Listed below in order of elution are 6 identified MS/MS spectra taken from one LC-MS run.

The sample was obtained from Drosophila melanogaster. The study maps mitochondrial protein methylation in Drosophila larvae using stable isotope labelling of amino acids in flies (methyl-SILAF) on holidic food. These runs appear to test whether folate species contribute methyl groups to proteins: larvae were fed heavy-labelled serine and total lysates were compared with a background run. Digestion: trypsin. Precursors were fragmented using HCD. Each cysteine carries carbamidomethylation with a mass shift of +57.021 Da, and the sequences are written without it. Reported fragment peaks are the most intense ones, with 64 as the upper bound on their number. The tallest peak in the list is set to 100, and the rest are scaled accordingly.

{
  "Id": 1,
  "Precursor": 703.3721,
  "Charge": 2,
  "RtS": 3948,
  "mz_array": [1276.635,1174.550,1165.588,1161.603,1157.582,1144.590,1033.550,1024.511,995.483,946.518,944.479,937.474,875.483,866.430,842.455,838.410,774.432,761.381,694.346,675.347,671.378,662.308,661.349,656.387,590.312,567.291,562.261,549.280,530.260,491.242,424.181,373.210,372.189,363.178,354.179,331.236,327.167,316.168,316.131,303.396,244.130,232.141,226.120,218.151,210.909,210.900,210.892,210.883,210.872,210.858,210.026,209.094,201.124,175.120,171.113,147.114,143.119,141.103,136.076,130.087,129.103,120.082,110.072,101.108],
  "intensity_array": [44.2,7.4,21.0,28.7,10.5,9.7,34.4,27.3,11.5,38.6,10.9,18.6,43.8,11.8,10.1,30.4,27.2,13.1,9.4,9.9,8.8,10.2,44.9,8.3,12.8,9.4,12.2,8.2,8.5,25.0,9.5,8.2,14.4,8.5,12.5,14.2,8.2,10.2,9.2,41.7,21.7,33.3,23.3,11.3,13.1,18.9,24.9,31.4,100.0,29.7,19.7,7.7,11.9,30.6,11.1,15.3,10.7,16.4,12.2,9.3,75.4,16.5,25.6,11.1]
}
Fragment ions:
a1 101.108
y1 175.120
b2-18 226.120
b2 244.130
b3-18 354.179
b3 372.189
internal SATI 373.210
y4 491.242
b5 530.260
y5 590.312
y6 661.349
y7 774.432
y8 875.483
y9 946.518
y10 1033.550
y11-17 1144.590
y11 1161.603
y12 1276.635
Proposed sequence: KDQSATIAVGQMR at M+1
Conf.: confident
Mods: none
Protein match: Nitrilase and fragile histidine triad fusion protein NitFhit (NitFhit, O76464)
Residues whose order the peaks leave open: G10-M12

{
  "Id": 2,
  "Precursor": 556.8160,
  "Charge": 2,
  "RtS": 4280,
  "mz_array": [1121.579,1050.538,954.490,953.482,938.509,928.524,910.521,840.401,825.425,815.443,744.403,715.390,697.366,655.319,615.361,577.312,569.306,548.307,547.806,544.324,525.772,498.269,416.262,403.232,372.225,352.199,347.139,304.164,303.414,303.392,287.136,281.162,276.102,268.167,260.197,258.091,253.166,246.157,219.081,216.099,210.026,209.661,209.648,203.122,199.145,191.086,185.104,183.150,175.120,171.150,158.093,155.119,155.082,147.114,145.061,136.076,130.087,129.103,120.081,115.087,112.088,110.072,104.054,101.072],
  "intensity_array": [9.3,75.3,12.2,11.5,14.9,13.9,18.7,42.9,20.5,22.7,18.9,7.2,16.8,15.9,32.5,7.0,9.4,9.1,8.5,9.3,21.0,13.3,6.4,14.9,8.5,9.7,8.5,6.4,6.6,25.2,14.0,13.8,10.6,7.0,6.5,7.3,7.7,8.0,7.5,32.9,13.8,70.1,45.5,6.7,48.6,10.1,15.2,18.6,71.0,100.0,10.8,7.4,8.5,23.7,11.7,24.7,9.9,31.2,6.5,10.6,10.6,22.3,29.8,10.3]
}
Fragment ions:
immonium Q 101.072
immonium R-17 112.088
y1-17 158.093
y1 175.120
b1 185.104
b2-17 281.162
b3-17 352.199
y3 416.262
b4 498.269
y4 544.324
prec-18^2+ 547.806
prec-17^2+ 548.307
b5 569.306
y5 615.361
b6 697.366
y6 744.403
y7 815.443
b7 825.425
y8-18 910.521
y8 928.524
b8 938.509
Proposed sequence: [Formyl]-RLAEAQQLR
Conf.: fairly confident
Mods: formylation on the N-terminus
Protein match: dihydrolipoyllysine-residue acetyltransferase (Dlat, Q9VM14)
Residues whose order the peaks leave open: none

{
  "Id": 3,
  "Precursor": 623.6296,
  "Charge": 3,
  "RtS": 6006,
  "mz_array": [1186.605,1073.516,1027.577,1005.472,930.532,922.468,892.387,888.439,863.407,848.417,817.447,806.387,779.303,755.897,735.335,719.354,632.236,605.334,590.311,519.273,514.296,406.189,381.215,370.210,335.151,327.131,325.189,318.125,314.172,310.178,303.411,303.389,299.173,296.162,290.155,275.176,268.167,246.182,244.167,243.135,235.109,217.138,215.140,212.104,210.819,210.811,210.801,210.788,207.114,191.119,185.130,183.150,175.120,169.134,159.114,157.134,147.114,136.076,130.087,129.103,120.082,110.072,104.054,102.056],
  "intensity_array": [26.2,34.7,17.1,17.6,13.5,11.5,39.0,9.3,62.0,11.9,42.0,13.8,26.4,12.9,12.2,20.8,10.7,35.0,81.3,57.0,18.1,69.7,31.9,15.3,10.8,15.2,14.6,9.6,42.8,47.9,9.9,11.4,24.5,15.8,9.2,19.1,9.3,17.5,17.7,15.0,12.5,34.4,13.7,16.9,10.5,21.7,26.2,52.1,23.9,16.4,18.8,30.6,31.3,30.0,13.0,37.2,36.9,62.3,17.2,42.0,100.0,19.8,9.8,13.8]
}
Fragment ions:
immonium E 102.056
immonium H 110.072
immonium F 120.082
immonium Y 136.076
internal AL-28 157.134
y1 175.120
internal AL 185.130
a2 207.114
b2 235.109
internal EAL-18 296.162
internal EAL 314.172
y2-17 318.125
y2 335.151
y3 406.189
y4 519.273
y5 590.311
y6 719.354
b6 779.303
y7 806.387
y8 863.407
b7 892.387
b8 1005.472
y11-18 1186.605
Proposed sequence: FSEYHDLIGSEALACR at M+1
Conf.: confident
Mods: only the fixed ones
Residues whose order the peaks leave open: F1-S2, E3-D6

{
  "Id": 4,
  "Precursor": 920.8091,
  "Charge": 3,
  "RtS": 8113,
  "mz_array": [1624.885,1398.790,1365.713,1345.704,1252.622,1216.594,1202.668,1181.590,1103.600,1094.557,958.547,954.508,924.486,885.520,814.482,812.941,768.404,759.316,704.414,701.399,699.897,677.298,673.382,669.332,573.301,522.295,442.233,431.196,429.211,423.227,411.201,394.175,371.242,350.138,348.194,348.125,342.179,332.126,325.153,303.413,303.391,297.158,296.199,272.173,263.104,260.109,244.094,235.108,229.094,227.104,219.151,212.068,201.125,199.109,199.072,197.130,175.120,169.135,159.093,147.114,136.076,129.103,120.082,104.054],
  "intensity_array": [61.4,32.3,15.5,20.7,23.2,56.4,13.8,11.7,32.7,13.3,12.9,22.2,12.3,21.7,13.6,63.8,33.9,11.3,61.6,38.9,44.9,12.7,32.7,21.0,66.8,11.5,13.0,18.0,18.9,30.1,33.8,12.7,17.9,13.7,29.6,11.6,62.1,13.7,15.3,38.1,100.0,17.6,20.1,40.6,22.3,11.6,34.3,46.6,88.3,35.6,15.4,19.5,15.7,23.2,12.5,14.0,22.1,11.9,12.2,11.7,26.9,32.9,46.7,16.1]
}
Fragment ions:
immonium M 104.054
immonium F 120.082
y1-18 129.103
y1 147.114
b2-17 212.068
b2 229.094
internal PVV 296.199
b3-17 325.153
b3 342.179
internal SME 348.125
internal SIF 348.194
b4-18 411.201
internal VPEP 423.227
b4 429.211
internal PEPVV 522.295
y5 573.301
y13^2+ 699.897
y6 701.399
y15^2+ 812.941
y7 814.482
y8 885.520
y10 1103.600
y11 1202.668
y13 1398.790
y15 1624.885
Proposed sequence: NNLSMESIFVPEPVVSMAIKPNNTK at M+1
Conf.: confident
Mods: none
Protein match: Elongation factor G, mitochondrial (mEFG1, Q9VM33)
Residues whose order the peaks leave open: M5-V10, P11-E12, P13-V14, S16-M17, P21-T24

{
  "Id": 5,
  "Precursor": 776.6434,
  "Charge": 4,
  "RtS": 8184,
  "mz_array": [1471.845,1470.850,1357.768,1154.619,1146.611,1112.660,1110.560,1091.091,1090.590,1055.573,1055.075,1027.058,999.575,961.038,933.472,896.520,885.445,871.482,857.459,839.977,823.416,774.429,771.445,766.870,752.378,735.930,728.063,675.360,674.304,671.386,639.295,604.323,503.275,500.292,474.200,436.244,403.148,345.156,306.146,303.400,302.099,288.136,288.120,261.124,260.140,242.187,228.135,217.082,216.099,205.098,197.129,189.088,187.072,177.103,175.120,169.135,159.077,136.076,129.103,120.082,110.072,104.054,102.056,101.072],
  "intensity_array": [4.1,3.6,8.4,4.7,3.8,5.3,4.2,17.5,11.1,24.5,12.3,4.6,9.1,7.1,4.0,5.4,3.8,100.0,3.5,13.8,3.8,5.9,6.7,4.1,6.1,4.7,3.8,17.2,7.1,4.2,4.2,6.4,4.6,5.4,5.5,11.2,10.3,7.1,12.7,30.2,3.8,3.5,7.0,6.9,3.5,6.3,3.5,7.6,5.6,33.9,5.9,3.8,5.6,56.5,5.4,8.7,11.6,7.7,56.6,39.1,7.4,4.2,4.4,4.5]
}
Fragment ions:
immonium Q 101.072
immonium E 102.056
immonium M 104.054
immonium H 110.072
immonium F 120.082
internal TG 159.077
internal PV-28 169.135
y1 175.120
a2 177.103
internal GE 187.072
internal TS 189.088
internal PV 197.129
b2 205.098
internal SQ 216.099
internal DT 217.082
internal LK 242.187
internal TGE 288.120
b3-18 288.136
internal GED 302.099
b3 306.146
b4-18 345.156
internal TGED 403.148
y8^2+ 436.244
b5-18 474.200
y9^2+ 500.292
y4 503.275
y5 604.323
y6 675.360
y14^2+ 735.930
y15^2+ 771.445
y7 774.429
y16^2+ 839.977
y8 871.482
y17^2+ 896.520
y18^2+ 961.038
y9 999.575
y20^2+ 1055.075
y20^2+ isotope 1055.573
y21^2+ 1090.590
y21^2+ isotope 1091.091
y10 1112.660
y22^2+ 1154.619
y13 1357.768
y14 1470.850
y14 isotope 1471.845
Proposed sequence: GFTGEDTSQAGMEIHAISSALKPVATWAAR at M+1
Conf.: confident
Mods: none
Protein match: Acyl-coenzyme A oxidase (Acox3, B7Z028)
Residues whose order the peaks leave open: G1-F2, G4-S8, G11-M12, S18-A20, W27-A29

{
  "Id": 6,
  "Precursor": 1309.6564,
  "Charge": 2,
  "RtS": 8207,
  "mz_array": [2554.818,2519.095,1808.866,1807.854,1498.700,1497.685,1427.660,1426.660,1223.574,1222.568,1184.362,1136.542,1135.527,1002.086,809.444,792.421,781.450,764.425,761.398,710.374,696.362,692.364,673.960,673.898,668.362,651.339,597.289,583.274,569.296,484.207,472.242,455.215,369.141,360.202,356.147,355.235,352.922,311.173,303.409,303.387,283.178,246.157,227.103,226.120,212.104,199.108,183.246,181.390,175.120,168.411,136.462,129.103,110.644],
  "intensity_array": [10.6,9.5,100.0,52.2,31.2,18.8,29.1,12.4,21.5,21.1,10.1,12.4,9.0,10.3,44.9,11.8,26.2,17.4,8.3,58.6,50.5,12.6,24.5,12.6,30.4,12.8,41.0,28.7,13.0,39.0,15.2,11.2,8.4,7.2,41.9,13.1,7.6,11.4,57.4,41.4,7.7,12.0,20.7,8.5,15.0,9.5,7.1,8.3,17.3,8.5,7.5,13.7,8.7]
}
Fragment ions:
y1 175.120
y2 246.157
internal PNV 311.173
internal QLL 355.235
internal PEE 356.147
y3 360.202
b4 455.215
internal PEEQ 484.207
b5 583.274
internal PEEQL 597.289
a6 668.362
b6 696.362
internal PEEQLL 710.374
a7 781.450
b7-17 792.421
b7 809.444
y10 1135.527
y11 1222.568
y11 isotope 1223.574
y13 1426.660
y13 isotope 1427.660
y14 1497.685
y14 isotope 1498.700
y17 1807.854
y17 isotope 1808.866
Proposed sequence: VPEEQLLPNVAGFSGPFSCLNNAR at M+2
Conf.: fairly confident
Mods: only the fixed ones
Protein match: glutaryl-CoA dehydrogenase (ETF) (152078_at, Q9VMC6)
Residues whose order the peaks leave open: V1-E4, P8-V10, G12-F13, G15-N21